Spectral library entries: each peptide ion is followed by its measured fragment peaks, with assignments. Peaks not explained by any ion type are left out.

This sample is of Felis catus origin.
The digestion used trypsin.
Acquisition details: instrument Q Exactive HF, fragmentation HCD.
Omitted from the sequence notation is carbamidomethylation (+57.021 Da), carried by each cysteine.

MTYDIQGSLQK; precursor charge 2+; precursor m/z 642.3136
101.071 : 16.43% = Q immonium
104.054 : 50.26% = M immonium
129.103 : 100.00% = y1-H2O
130.087 : 19.76% = y1-NH3
136.076 : 87.38% = Y immonium
147.113 : 33.03% = y1
205.101 : 53.91% = a2
215.085 : 16.82% = b2-H2O
233.096 : 33.79% = b2
257.161 : 5.88% = y2-H2O
258.146 : 28.18% = y2-NH3
275.172 : 13.73% = y2
380.145 : 12.75% = TYD internal
388.256 : 13.41% = y3
475.288 : 6.69% = y4
532.310 : 31.98% = y5
660.365 : 18.63% = y6
773.450 : 19.42% = y7
888.487 : 25.79% = y8
1051.535 : 14.22% = y9
Posterior probability: 99%

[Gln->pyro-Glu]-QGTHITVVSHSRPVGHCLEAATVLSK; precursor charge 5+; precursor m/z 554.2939
201.124 : 29.13% = TV internal
215.140 : 32.67% = y4-NH3(2+)
216.134 : 25.66% = y2-H2O
225.099 : 15.45% = SH internal
234.145 : 100.00% = y2
243.135 : 18.43% = LE internal
254.151 : 13.34% = PVG internal
347.230 : 68.02% = y3
379.173 : 30.79% = a4
407.167 : 65.72% = b4
446.299 : 27.29% = y4
492.260 : 38.09% = a5
520.254 : 37.52% = b5
547.348 : 35.25% = y5
559.628 : 39.23% = b16(3+)
603.290 : 46.24% = b6-H2O
612.971 : 48.27% = b17(3+)
618.383 : 30.03% = y6
621.304 : 40.62% = b6
650.667 : 19.67% = b18(3+)
684.349 : 13.60% = y13-NH3(2+)
689.420 : 39.06% = y7
693.680 : 46.39% = b19(3+)
702.357 : 39.09% = b7-H2O
717.360 : 33.25% = b20(3+)
720.369 : 40.60% = b7
770.407 : 53.66% = b15(2+)
818.465 : 24.00% = y8
819.444 : 19.51% = b8
838.939 : 44.31% = b16(2+)
Posterior probability: 99%